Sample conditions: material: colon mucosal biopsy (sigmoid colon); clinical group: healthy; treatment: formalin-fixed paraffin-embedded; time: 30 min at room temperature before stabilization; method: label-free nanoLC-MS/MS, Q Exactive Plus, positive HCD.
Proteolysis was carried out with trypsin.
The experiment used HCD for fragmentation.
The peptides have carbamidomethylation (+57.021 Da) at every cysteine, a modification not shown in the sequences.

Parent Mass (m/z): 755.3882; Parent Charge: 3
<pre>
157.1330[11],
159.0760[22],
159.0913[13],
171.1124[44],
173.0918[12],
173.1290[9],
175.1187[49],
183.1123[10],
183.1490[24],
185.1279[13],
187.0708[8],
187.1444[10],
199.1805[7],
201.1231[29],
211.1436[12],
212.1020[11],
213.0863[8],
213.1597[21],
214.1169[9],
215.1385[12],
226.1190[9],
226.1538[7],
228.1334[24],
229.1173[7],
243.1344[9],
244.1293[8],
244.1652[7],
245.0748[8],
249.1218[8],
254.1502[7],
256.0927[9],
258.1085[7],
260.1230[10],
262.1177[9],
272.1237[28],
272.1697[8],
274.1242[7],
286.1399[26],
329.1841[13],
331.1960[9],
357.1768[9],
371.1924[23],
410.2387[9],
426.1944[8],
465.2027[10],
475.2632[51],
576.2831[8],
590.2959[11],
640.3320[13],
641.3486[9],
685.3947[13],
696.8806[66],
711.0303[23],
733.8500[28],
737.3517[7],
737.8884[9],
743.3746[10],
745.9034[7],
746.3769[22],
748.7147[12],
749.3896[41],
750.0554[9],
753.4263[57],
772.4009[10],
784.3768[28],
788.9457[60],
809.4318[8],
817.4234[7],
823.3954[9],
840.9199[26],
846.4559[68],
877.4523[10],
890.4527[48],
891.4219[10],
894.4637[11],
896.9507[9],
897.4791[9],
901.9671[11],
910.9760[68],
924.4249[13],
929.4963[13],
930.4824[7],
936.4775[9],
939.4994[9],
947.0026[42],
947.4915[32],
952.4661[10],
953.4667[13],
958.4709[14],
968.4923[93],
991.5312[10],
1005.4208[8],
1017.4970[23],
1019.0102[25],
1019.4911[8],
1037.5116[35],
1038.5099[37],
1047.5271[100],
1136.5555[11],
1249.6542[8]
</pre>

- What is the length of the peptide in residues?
  The peptide has 21 residues.

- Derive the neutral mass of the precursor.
  Evaluating 3 × (m/z − 1.00728) gives 2263.143 Da.

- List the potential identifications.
  GLGTDEDAIISVLAYRN[Deamidated]TAQR
Posterior probability: 0.85
Competing matches: GLGTDEDAIISVLAYRNTAQ[Deamidated]R, 0.10

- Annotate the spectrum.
  int AI-CO 157.1330; int GT 159.0760; b2 171.1124; int TA 173.0918; int IS-CO 173.1290; y1 175.1187; int IS-H2O 183.1123; int AI 185.1279; int DA 187.0708; int IS 201.1231; int VL 213.1597; b3 228.1334; int DE 245.0748; b4 329.1841; b5-H2O 426.1944; y4 475.2632; y5 590.2959; y11++ 640.3320; y12++ 696.8806; y6 746.3769; precursor-H2O+++ 749.3896; y13++ 753.4263; y14++ 788.9457; y15++ 846.4559; y16-H2O++ 901.9671; y16++ 910.9760; y17++ 968.4923; y18++ 1019.0102; y19-H2O++ 1038.5099; y19++ 1047.5271

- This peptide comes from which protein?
  Annexin A4 (ANXA4, P09525), residues 29 to 49.